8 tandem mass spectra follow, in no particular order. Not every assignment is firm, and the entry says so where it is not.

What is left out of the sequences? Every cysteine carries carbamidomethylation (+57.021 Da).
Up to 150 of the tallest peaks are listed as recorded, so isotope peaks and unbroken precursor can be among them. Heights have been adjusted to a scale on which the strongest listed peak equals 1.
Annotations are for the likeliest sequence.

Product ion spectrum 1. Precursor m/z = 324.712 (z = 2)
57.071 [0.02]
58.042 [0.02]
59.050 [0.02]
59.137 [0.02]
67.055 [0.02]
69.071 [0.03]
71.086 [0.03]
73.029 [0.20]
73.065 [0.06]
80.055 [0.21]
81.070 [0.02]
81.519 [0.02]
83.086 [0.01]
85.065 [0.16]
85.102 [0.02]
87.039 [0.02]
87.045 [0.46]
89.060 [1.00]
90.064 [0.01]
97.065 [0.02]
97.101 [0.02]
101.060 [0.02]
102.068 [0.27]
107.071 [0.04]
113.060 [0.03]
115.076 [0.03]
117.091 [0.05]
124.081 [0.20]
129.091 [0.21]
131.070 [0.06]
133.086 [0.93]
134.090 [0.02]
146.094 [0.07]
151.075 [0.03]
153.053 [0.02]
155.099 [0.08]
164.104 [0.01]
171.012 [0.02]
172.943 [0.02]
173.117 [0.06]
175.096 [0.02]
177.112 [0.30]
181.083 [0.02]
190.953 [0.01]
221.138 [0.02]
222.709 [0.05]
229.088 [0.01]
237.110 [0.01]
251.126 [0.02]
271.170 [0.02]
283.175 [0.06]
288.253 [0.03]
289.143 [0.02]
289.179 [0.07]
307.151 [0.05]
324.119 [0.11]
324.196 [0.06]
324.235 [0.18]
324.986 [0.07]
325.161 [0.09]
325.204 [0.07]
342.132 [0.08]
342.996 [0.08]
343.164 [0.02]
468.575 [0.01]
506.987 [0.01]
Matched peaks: no ion series assigned
Peptide matches: no reliable match

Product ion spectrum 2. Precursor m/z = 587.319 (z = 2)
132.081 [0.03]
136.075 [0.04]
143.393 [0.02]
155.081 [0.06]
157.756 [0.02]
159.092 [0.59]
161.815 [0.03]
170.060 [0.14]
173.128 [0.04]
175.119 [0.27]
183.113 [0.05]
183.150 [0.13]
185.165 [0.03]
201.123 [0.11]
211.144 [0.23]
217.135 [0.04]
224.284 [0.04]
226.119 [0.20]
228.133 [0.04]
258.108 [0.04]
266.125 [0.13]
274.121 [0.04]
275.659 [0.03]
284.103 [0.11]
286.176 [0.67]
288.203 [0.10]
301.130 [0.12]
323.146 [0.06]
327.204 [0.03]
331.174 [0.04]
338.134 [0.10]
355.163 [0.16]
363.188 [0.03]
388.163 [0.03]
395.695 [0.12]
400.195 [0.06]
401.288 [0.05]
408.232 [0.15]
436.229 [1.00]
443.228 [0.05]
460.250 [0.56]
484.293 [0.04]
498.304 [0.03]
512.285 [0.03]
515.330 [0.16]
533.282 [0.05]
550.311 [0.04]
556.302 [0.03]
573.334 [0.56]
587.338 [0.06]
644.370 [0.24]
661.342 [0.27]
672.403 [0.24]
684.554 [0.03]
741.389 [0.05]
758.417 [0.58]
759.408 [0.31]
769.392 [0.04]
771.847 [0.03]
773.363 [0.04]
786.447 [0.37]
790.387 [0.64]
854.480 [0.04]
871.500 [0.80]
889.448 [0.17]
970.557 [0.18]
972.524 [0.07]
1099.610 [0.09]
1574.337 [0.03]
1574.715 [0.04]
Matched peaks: no ion series assigned
Peptide matches: no confident match

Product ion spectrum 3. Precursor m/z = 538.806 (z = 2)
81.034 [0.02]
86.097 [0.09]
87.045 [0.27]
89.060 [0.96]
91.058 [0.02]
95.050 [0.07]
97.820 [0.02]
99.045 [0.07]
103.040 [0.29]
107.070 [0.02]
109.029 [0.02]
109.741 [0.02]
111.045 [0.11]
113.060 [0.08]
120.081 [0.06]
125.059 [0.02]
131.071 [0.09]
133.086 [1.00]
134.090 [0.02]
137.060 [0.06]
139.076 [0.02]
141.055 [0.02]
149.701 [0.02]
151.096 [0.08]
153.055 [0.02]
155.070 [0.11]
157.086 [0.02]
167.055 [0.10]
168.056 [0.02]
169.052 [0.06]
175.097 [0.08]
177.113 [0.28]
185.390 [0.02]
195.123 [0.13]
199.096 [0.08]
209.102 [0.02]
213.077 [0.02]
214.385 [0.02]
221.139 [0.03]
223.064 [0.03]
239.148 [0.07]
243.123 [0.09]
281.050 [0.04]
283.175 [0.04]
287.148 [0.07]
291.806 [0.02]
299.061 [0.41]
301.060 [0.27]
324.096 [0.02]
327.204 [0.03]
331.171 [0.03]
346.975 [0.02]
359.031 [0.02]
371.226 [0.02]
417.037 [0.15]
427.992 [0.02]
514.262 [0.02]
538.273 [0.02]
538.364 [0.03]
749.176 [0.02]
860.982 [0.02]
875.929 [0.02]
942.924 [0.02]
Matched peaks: no ion series assigned
Peptide matches: no confident match

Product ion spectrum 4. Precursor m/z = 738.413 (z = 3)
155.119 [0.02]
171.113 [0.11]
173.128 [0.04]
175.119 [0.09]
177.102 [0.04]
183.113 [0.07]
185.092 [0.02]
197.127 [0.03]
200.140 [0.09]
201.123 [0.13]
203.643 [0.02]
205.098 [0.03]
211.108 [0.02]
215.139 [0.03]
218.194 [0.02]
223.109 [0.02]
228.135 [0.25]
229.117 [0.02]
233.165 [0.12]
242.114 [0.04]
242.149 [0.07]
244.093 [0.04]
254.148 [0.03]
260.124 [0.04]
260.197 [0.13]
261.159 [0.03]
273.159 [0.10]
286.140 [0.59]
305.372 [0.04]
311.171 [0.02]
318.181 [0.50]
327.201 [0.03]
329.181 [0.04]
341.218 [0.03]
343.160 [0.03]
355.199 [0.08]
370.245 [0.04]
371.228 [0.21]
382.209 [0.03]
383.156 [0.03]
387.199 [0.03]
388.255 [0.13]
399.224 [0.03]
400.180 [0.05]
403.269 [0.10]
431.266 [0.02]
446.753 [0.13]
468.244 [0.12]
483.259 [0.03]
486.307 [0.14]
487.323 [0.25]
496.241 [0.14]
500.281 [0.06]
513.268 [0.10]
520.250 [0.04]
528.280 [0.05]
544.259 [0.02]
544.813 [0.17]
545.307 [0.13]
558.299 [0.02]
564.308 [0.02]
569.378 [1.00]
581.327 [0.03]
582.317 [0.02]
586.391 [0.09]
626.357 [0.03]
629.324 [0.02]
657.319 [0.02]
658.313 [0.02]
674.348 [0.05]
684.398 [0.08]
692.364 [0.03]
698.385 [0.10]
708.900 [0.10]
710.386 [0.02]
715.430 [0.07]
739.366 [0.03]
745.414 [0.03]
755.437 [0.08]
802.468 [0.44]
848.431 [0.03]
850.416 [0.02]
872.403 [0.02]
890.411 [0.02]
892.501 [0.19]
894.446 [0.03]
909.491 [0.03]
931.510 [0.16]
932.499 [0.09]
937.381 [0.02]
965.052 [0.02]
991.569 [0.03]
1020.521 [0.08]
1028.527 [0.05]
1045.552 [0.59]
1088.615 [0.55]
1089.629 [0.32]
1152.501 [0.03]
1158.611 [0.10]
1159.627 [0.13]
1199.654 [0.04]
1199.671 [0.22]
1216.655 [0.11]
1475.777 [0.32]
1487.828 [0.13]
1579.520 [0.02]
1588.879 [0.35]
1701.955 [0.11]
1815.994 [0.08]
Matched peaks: no ion series assigned
Peptide matches: not identified

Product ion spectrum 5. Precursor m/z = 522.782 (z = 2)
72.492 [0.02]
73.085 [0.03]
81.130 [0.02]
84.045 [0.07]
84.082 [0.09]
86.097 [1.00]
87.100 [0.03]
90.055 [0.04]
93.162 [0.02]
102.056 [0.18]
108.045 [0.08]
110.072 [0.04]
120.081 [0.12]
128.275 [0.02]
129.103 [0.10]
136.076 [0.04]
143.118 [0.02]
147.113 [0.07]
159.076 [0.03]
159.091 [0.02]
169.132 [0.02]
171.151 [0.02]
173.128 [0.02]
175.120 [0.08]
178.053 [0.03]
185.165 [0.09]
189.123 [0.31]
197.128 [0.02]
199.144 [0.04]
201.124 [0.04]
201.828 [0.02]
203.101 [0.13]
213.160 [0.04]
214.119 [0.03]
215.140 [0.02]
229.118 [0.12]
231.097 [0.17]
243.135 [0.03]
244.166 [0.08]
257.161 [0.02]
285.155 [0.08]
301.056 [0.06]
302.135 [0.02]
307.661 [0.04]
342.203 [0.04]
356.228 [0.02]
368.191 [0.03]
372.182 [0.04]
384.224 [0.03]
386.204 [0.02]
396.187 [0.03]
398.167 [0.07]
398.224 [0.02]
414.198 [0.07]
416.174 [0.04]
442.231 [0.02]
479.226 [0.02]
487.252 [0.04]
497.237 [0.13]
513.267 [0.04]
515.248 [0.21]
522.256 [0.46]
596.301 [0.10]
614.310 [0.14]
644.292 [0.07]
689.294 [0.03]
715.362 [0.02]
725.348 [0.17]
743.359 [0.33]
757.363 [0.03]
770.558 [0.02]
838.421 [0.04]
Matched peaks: no ion series assigned
Peptide matches: no confident match

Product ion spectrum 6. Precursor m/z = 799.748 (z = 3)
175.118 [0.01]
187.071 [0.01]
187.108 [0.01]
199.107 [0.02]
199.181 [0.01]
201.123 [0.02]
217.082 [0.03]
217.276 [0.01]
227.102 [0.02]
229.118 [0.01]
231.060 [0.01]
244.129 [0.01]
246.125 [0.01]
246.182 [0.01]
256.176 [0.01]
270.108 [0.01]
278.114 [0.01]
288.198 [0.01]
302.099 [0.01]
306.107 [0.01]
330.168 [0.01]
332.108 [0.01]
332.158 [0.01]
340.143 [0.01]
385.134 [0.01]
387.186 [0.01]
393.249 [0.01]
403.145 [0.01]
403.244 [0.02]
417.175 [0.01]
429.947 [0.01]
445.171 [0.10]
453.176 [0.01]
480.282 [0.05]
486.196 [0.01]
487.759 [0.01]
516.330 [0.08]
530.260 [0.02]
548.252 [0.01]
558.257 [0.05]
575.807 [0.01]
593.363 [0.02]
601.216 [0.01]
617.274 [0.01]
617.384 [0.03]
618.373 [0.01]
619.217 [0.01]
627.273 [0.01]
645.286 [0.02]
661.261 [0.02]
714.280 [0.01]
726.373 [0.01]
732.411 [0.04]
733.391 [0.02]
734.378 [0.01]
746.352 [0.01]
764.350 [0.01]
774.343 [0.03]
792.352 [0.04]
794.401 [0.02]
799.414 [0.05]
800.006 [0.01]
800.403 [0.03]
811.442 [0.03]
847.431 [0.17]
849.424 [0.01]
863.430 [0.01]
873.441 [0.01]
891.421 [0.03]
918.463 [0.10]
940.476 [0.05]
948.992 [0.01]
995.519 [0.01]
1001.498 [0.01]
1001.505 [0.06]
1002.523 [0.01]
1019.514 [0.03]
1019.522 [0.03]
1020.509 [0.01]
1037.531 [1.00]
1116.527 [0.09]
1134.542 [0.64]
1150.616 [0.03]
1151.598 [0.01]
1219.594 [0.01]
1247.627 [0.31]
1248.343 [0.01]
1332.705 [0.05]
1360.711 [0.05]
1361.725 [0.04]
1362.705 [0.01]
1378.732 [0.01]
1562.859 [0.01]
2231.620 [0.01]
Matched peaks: no ion series assigned
Peptide matches: no reliable match

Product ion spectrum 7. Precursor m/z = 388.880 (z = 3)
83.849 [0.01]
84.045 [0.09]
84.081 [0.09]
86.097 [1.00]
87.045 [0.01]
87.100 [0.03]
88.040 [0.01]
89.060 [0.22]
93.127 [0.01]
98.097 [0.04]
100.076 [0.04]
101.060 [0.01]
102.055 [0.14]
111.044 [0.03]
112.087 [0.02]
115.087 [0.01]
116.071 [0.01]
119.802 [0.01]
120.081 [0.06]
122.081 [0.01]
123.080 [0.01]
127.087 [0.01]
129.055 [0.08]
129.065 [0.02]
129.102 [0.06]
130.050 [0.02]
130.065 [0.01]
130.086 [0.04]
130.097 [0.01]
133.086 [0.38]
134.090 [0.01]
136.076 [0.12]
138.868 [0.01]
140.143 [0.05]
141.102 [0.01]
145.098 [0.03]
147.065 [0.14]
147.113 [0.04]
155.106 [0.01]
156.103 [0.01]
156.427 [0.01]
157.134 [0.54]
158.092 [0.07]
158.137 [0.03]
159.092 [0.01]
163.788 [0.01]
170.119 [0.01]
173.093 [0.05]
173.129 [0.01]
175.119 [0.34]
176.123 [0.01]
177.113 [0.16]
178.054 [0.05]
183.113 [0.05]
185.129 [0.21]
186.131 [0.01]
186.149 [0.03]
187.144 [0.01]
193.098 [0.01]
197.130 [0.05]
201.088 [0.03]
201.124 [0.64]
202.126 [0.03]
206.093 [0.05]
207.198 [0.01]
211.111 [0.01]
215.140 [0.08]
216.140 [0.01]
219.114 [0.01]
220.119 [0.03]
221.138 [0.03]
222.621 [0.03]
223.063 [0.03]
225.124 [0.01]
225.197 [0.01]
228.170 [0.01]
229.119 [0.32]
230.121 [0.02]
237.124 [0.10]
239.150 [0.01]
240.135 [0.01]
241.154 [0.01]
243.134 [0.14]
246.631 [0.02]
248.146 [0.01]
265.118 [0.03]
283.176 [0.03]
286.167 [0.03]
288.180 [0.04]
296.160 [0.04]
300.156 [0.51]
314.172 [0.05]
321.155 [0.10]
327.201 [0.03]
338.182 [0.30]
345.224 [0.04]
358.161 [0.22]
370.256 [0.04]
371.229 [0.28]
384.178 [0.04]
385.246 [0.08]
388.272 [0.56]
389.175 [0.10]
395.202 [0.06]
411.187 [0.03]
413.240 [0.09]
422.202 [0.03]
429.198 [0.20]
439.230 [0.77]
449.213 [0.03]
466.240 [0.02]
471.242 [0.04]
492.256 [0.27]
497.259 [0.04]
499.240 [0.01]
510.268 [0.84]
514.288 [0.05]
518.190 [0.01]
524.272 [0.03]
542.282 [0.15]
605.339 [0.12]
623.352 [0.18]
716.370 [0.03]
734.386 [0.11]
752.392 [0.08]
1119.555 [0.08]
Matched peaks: no ion series assigned
Peptide matches: none found

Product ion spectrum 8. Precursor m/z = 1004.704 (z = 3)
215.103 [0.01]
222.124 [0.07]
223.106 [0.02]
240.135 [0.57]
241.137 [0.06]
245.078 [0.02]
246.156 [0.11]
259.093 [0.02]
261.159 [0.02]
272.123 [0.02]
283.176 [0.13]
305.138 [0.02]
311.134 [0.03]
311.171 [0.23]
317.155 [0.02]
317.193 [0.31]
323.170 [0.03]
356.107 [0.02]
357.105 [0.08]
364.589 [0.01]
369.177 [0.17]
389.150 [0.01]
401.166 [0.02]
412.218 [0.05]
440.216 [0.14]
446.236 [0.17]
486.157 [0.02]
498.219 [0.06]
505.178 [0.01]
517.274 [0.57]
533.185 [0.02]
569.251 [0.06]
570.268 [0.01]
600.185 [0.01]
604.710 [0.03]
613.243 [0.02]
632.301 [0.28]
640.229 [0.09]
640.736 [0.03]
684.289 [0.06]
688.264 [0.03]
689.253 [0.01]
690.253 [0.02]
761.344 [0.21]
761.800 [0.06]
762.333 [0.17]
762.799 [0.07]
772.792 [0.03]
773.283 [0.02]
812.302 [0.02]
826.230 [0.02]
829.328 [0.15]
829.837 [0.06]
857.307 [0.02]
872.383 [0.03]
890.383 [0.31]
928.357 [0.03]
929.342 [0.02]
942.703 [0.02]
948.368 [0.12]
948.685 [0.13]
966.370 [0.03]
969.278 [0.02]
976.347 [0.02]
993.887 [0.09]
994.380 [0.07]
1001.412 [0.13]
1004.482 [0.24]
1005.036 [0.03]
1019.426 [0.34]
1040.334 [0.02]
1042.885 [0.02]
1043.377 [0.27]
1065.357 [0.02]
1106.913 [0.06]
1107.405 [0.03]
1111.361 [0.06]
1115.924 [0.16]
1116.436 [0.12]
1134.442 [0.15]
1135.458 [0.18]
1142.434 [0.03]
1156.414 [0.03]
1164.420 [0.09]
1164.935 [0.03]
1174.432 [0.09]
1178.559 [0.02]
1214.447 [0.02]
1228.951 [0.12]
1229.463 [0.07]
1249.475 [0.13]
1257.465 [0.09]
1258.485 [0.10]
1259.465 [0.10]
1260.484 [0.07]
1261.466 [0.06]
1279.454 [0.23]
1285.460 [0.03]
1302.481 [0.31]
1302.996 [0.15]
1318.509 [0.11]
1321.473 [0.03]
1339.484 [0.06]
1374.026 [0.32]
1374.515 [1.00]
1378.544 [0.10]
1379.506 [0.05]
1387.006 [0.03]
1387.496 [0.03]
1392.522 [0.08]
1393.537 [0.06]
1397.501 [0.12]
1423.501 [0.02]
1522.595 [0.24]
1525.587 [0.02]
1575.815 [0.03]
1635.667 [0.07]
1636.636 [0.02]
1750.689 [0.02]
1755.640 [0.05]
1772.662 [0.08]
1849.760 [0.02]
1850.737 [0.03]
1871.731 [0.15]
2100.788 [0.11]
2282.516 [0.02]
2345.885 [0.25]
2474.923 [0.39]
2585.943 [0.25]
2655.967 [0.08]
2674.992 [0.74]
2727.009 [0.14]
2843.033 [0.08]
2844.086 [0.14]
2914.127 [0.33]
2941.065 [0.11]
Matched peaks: no ion series assigned
Peptide matches: unidentified

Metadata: This sample is of Verticillium dahliae JR2 origin. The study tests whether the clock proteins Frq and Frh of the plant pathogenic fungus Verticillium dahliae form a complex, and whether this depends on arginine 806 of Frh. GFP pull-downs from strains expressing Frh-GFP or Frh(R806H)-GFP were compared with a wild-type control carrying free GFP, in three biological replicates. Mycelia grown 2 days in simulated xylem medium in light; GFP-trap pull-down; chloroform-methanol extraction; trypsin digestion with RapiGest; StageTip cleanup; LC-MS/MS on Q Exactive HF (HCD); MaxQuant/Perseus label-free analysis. Proteolysis: trypsin. Data acquired on Q Exactive HF. Charge deconvolution was applied to those fragments whose charge was readable.